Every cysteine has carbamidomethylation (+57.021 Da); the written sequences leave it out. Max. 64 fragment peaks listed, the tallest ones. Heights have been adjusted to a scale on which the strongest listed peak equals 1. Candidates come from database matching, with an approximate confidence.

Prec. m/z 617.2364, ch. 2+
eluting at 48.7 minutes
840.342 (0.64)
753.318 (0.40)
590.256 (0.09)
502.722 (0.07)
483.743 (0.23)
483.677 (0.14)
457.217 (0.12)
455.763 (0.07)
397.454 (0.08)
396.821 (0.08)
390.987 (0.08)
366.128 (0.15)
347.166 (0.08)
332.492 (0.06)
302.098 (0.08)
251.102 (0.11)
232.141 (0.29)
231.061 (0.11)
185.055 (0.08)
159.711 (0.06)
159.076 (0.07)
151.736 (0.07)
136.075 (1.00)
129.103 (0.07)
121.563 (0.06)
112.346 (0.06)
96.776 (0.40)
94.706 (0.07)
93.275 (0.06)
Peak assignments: immonium Y at 136.08, b2 at 231.06, y2 at 232.14, YS internal at 251.10, EDG internal at 302.10, y3 at 347.17, a3 at 366.13, y5 at 590.26, y6 at 753.32, y7 at 840.34
Assignment: DDYSYNEDGR, probability 0.99
Mods: none
Formula: C50H68N14O23
Monoisotopic mass: 1232.4582 Da
Mass error: +0.1 ppm
Intensity explained: 60%
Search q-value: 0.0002

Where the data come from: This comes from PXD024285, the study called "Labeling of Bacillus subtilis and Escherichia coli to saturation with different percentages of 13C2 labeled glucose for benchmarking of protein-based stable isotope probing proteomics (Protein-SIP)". Organisms in this study: Escherichia coli and Bacillus subtilis subsp. subtilis 6051-HGW. Experimental condition: strain: K12; material: cells; medium: M9 minimal medium with glucose; treatment: glucose-2-13C labeling; dose: 0% 13C2 glucose (natural abundance). The protease here was trypsin. Spectra were acquired by HCD fragmentation; the instrument was Q Exactive Plus.